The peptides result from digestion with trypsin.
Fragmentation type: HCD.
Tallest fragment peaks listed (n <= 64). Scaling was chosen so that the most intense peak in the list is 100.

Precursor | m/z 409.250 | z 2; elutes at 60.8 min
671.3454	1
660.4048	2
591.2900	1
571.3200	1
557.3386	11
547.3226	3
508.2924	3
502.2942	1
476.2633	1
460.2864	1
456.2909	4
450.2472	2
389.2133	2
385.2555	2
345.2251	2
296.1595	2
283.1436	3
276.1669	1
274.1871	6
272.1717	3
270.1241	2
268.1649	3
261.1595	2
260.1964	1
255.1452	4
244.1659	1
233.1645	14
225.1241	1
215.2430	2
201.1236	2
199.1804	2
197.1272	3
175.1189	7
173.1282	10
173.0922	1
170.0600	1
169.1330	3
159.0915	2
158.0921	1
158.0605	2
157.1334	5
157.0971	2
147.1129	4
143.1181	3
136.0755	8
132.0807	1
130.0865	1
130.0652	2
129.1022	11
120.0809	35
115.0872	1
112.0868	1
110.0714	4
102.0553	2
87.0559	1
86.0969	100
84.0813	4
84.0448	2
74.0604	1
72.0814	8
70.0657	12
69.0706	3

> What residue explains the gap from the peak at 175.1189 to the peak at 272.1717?
Observed difference: 97.0528. Matching residue: proline (P). Residue mass: 97.0528.

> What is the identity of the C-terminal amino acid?
The residue is arginine (R).

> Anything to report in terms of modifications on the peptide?
None to report.

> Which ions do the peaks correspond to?
y1 +R	175.1189
y2 +P	272.1717
y3 +L	385.2555
y4 +A	456.2909
y5 +T	557.3386
b2 +LF	261.1595
y1-NH3	158.0921
y2-NH3	255.1452
a2	233.1645
internal TA	173.0922
P immonium	70.0657
T immonium	74.0604
L/I immonium	86.0969
R-NH3 immonium	112.0868
F immonium	120.0809

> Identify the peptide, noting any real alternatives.
LFTALPR
Posterior probability: 0.95

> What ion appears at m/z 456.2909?
Ion y4 is the peak at m/z 456.2909: the last 4 residues (ALPR), charge 1+.

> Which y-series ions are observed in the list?
y1, y2, y3, y4 and y5.

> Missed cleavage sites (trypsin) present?
No site was missed.